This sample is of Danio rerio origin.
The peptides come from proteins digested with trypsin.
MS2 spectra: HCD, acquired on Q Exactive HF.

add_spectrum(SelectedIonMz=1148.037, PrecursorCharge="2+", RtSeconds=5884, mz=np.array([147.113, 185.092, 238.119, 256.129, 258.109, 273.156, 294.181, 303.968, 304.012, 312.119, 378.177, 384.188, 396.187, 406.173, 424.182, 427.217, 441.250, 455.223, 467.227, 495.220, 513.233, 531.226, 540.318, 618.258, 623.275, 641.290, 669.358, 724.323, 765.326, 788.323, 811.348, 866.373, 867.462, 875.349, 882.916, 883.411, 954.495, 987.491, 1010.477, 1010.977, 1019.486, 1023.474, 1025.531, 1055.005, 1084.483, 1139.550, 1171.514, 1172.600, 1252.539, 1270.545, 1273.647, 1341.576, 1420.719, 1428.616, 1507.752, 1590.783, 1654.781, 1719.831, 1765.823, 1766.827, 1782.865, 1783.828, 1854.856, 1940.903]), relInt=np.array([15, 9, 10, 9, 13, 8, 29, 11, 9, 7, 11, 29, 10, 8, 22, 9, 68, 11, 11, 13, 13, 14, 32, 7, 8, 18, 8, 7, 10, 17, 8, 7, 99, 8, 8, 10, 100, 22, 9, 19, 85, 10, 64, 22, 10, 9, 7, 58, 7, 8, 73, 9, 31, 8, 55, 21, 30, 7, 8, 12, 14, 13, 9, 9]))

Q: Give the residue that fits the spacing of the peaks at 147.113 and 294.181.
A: The residue matching the gap of 147.068 is phenylalanine (F), residue mass 147.068.

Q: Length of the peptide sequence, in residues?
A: The peptide is 21 residues long.

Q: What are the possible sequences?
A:
1. ADAPSAQM(+15.99)SFTFASPTEVFFK (near certain, 99%)

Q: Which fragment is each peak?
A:
mz,ion
147.113,y1
185.092,int(PS)
238.119,int(APS-H2O)
256.129,int(APS)
258.109,b3
294.181,y2
384.188,int(PSAQ)
424.182,b5-H2O
427.217,int(PTEV)
441.250,y3
467.227,int(FTFA)
495.220,b6-H2O
513.233,b6
531.226,int(PSAQM(+15.99))
540.318,y4
618.258,int(PSAQM(+15.99)S)
623.275,b7-H2O
641.290,b7
669.358,y5
724.323,b8-CH4SO
788.323,b8
867.462,y7
875.349,b9
882.916,y15-H2O 2+
883.411,y15-NH3 2+
954.495,y8
987.491,y18-CH4SO 2+
1010.477,y18-H2O 2+
1010.977,y18-NH3 2+
1019.486,y18 2+
1025.531,y9
1055.005,y19 2+
1172.600,y10
1252.539,b12-H2O
1270.545,b12
1273.647,y11
1341.576,b13
1420.719,y12
1428.616,b14
1507.752,y13
1590.783,y14-CH4SO
1654.781,y14
1765.823,y15-NH3
1766.827,y15-NH3 isotope
1940.903,y17

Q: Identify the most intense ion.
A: Peak m/z 954.495 -> y8: the last 8 residues (SPTEVFFK), charge 1+.

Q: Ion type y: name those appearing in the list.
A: y1, y2, y3, y4, y5, y7, y8, y9, y10, y11, y12, y13, y14, y17, y18 and y19.